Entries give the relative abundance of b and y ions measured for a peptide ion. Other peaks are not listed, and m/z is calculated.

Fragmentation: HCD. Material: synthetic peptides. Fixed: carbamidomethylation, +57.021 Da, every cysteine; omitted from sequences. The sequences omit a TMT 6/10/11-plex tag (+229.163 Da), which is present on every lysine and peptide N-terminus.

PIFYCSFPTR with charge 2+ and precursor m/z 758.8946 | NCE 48
175.119	100.0 <y1>
276.167	6.0 <y2>
327.223	6.0 <b1>
373.219	36.0 <y3>
440.307	76.0 <b2>
520.288	14.0 <y4>
587.375	80.0 <b3>
607.320	11.0 <y5>
750.439	15.0 <b4>
767.350	6.0 <y6>
910.469	8.0 <b5>
997.501	5.0 <b6>

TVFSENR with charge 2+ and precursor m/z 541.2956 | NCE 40
175.119	68.0 <y1>
289.162	100.0 <y2>
331.218	46.0 <b1>
418.204	4.0 <y3>
430.286	53.0 <b2>
505.237	9.0 <y4>
577.355	45.0 <b3>
652.305	16.0 <y5>
664.387	34.0 <b4>
751.373	17.0 <y6>
793.429	26.0 <b5>

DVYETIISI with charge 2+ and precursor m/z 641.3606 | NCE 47
132.102	20.0 <y1>
219.134	23.0 <y2>
345.197	73.0 <b1>
444.266	78.0 <b2>
607.329	65.0 <b3>
736.371	100.0 <b4>
837.419	34.0 <b5>
950.503	2.0 <b6>

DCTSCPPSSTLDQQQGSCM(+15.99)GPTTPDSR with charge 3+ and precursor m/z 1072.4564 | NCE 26
175.119	2.0 <y1>
262.151	30.0 <y2>
377.178	3.0 <y3>
474.231	100.0 <y4>
505.228	3.0 <b2>
569.237	2.0 <y10^2+>
575.278	18.0 <y5>
606.275	4.0 <b3>
693.307	9.0 <b4>
705.293	3.0 <y13^2+>
773.379	12.0 <y7>
830.400	17.0 <y8>
853.338	70.0 <b5>
950.391	3.0 <b6>
977.436	5.0 <y9>
1134.476	8.0 <b8>
1137.466	3.0 <y10>
1182.016	5.0 <y22^2+>
1221.508	6.0 <b9>
1224.498	4.0 <y11>
1281.520	11.0 <y12>
1322.555	2.0 <b10>
1409.578	4.0 <y13>
1435.640	5.0 <b11>
1550.666	2.0 <b12>
1678.725	2.0 <b13>

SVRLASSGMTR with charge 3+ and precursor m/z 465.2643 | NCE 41
175.119	100.0 <y1>
276.167	11.7 <y2>
286.690	32.5 <b3^2+>
317.202	48.0 <b1>
416.271	45.5 <b2>
422.266	7.8 <b6^2+>
464.229	39.0 <y4>
465.782	11.7 <b7^2+>
494.293	67.5 <b8^2+>
551.261	49.3 <y5>
559.813	13.0 <b9^2+>
638.293	88.3 <y6>
709.330	80.5 <y7>
822.414	58.4 <y8>
987.578	22.1 <b8>

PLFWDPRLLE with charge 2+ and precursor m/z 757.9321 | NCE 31
440.307	3.0 <b2>
587.375	3.0 <b3>
627.382	100.0 <y5>
773.455	1.0 <b4>
888.482	68.0 <b5>

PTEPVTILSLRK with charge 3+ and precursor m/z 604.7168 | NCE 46
376.276	78.0 <y1>
428.271	20.0 <b2>
532.377	5.0 <y2>
557.313	100.0 <b3>
628.419	33.0 <y9^2+>
654.366	9.0 <b4>
732.493	10.0 <y4>
753.434	29.0 <b5>
845.577	13.0 <y5>
854.482	27.0 <b6>
958.661	7.0 <y6>
1059.709	20.0 <y7>
1158.777	7.0 <y8>
1255.830	51.0 <y9>
1485.920	7.0 <y11>